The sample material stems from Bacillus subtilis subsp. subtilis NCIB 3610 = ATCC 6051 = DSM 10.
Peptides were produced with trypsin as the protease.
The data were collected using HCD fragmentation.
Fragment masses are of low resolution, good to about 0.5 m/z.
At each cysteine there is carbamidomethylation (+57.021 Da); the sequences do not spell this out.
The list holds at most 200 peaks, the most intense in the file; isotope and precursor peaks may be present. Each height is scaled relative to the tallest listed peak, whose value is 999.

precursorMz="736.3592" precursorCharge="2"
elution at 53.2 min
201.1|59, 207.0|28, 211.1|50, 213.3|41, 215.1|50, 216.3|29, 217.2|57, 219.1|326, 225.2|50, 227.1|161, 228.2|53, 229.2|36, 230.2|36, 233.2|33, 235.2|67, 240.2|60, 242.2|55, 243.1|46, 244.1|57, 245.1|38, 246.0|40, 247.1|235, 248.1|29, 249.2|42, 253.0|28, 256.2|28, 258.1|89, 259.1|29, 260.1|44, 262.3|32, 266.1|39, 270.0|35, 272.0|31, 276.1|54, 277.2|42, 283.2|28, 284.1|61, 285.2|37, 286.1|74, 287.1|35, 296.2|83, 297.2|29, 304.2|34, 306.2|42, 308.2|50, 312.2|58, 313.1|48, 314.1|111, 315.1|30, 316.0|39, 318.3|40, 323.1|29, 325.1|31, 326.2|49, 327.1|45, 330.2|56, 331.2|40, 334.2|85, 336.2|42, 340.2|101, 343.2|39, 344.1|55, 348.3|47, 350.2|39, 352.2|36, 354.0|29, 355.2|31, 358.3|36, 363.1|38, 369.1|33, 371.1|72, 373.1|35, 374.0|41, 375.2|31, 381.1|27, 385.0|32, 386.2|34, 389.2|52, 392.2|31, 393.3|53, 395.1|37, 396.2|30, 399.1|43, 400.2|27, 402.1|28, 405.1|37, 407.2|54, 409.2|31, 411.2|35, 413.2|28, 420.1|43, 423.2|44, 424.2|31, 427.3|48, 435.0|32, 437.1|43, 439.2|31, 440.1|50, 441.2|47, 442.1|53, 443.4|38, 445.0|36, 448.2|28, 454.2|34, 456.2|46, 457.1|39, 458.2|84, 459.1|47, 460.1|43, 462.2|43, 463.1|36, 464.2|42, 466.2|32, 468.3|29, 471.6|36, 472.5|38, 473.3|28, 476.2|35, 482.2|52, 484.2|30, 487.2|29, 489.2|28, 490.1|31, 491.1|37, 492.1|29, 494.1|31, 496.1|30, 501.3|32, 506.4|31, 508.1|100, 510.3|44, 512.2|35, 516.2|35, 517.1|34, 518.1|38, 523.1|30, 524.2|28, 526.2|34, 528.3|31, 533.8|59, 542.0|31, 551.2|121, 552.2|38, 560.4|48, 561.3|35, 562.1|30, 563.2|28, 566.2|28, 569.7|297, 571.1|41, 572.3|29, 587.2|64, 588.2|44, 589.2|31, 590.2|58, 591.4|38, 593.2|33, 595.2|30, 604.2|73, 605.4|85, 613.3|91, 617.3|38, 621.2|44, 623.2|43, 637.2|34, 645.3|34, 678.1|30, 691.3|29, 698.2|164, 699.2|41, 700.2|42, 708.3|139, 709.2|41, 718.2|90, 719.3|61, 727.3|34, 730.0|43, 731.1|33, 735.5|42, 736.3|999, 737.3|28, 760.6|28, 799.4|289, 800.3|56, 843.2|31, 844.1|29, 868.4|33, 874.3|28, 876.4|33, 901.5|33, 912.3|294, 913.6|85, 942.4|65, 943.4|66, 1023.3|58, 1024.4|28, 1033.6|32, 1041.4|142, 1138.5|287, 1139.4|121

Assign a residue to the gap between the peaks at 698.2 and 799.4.
The residue mass of threonine (T) is 101.0, which matches the gap of 101.2.

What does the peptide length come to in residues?
12 amino acid residues.

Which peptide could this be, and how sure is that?
VFSPELTFNMMR
Assignment confidence: firm, 99%

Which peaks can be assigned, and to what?
ion	m/z
a2	219.1
b2	247.1
b3	334.2
b4-H2O	413.2
y4	551.2
y4 iso1	552.2
y9++	569.7
y5	698.2
y5 iso1	699.2
precursor-H2O++	727.3
y6	799.4
y6 iso1	800.3
y7	912.3
y8	1041.4
y9	1138.5
y9 iso1	1139.4